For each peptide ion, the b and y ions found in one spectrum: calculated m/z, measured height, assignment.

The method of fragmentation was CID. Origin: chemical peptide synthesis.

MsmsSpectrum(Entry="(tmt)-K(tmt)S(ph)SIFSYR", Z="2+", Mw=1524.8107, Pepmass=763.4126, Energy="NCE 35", ms2=[(338.182,0.11,"y2"),(386.703,0.03,"y6++"),(425.214,0.26,"y3"),(477.775,0.01,"b4++"),(551.309,0.03,"b5++"),(572.283,0.29,"y4"),(587.428,0.25,"b1"),(594.825,0.02,"b6++"),(676.357,0.12,"b7++"),(685.367,1.00,"y5"),(754.426,0.57,"b2"),(772.399,0.50,"y6"),(841.458,0.16,"b3"),(939.397,0.07,"y7"),(954.543,0.17,"b4"),(1101.611,0.15,"b5"),(1351.706,0.02,"b7")])

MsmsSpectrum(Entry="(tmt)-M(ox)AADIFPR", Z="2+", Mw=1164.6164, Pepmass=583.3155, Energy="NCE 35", ms2=[(175.119,0.03,"y1"),(272.172,0.03,"y2"),(324.179,0.01,"y5++"),(359.698,0.02,"y6++"),(377.206,0.05,"b1"),(395.216,0.04,"y7++"),(419.240,0.03,"y3"),(448.243,0.03,"b2"),(519.280,0.05,"b3"),(532.324,1.00,"y4"),(634.307,0.51,"b4"),(647.351,0.02,"y5"),(718.388,0.03,"y6"),(747.391,0.03,"b5"),(789.425,0.15,"y7"),(894.459,0.06,"b6"),(991.512,0.04,"b7")])

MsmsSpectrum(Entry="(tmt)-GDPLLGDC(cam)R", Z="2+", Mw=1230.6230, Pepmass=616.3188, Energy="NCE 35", ms2=[(287.192,0.03,"b1"),(335.150,0.84,"y2"),(402.219,0.95,"b2"),(499.271,0.01,"b3"),(507.198,0.02,"y4"),(725.440,0.09,"b5"),(782.461,0.02,"b6"),(830.419,0.96,"y7"),(897.488,1.00,"b7"),(1057.519,0.02,"b8")])

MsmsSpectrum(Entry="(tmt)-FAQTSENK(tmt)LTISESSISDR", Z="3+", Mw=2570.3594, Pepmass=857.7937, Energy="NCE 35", ms2=[(377.178,0.14,"y3"),(448.276,0.08,"b2"),(490.262,0.04,"y4"),(547.770,0.02,"y10++"),(576.334,0.10,"b3"),(577.294,0.05,"y5"),(604.312,0.02,"y11++"),(664.326,0.25,"y6"),(677.382,0.06,"b4"),(682.882,0.19,"b8++"),(739.424,0.30,"b9++"),(764.414,0.05,"b5"),(782.941,0.27,"y12++"),(789.948,0.24,"b10++"),(793.369,0.13,"y7"),(839.962,0.30,"y13++"),(846.490,0.27,"b11++"),(880.401,0.28,"y8"),(890.006,0.12,"b12++"),(893.457,0.14,"b6"),(904.484,0.05,"y14++"),(948.000,0.09,"y15++"),(954.528,0.30,"b13++"),(993.485,0.19,"y9"),(998.523,0.18,"y16++"),(1007.500,0.04,"b7"),(1041.560,0.13,"b15++"),(1062.553,0.12,"y17++"),(1094.532,0.19,"y10"),(1098.071,0.41,"y18++"),(1141.618,0.09,"b17++"),(1199.131,1.00,"b18++"),(1207.616,0.60,"y11"),(1364.757,0.02,"b8"),(1477.842,0.01,"b9")])

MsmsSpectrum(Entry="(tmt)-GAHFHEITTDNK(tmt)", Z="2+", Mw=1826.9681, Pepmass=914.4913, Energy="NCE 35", ms2=[(287.192,0.05,"b1"),(358.229,0.14,"b2"),(376.276,0.09,"y1"),(490.319,1.00,"y2"),(495.288,0.34,"b3"),(511.274,0.01,"b7++"),(593.817,0.02,"y8++"),(605.346,0.11,"y3"),(642.356,0.42,"b4"),(667.351,0.01,"y9++"),(706.393,0.17,"y4"),(726.857,0.03,"b11++"),(735.881,0.07,"y10++"),(771.399,0.04,"y11++"),(779.415,0.54,"b5"),(807.441,0.50,"y5"),(920.525,0.10,"y6"),(1021.542,0.31,"b7"),(1049.568,0.30,"y7"),(1122.589,0.03,"b8"),(1186.627,0.51,"y8"),(1223.637,0.02,"b9"),(1333.695,0.25,"y9"),(1338.664,0.85,"b10"),(1452.707,0.06,"b11"),(1470.754,0.16,"y10"),(1541.791,0.01,"y11")])

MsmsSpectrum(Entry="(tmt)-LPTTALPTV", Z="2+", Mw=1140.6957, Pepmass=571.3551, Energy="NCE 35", ms2=[(219.134,0.02,"y2"),(316.187,0.59,"y3"),(343.254,0.03,"b1"),(429.271,0.04,"y4"),(713.440,0.07,"b5"),(799.456,0.01,"y8"),(826.524,1.00,"b6")])

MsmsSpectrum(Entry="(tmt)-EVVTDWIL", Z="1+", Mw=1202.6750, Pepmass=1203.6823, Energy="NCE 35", ms2=[(359.213,0.04,"b1"),(458.281,0.10,"b2"),(557.350,0.14,"b3"),(658.397,0.08,"b4"),(773.424,1.00,"b5"),(959.504,0.70,"b6"),(1072.588,0.92,"b7")])

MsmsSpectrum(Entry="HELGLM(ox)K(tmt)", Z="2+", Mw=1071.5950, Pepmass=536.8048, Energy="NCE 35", ms2=[(267.109,0.63,"b2"),(275.653,0.02,"b5++"),(347.212,0.05,"y4++"),(349.171,0.02,"b6++"),(376.276,0.31,"y1"),(380.193,0.17,"b3"),(403.754,0.11,"y5++"),(437.214,0.11,"b4"),(468.275,0.10,"y6++"),(523.311,0.42,"y2"),(550.298,0.17,"b5"),(636.395,0.09,"y3"),(693.417,0.50,"y4"),(697.334,0.08,"b6"),(806.501,1.00,"y5"),(935.543,0.10,"y6")])

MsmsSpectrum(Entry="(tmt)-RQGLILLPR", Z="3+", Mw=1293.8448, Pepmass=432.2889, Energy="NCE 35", ms2=[(175.119,0.11,"y1"),(193.639,0.07,"b1++"),(249.674,0.01,"y4++"),(257.669,0.07,"b2++"),(272.172,0.24,"y2"),(286.179,0.09,"b3++"),(306.216,0.02,"y5++"),(342.721,0.17,"b4++"),(385.256,0.55,"y3"),(386.271,0.11,"b1"),(399.263,0.27,"b5++"),(455.805,0.53,"b6++"),(498.340,0.91,"y4"),(512.347,1.00,"b7++"),(514.330,0.01,"b2"),(560.874,0.17,"b8++"),(571.351,0.21,"b3"),(611.424,0.33,"y5"),(684.435,0.04,"b4"),(724.508,0.03,"y6"),(781.529,0.09,"y7"),(797.519,0.03,"b5"),(909.588,0.03,"y8"),(910.604,0.07,"b6"),(1023.688,0.02,"b7")])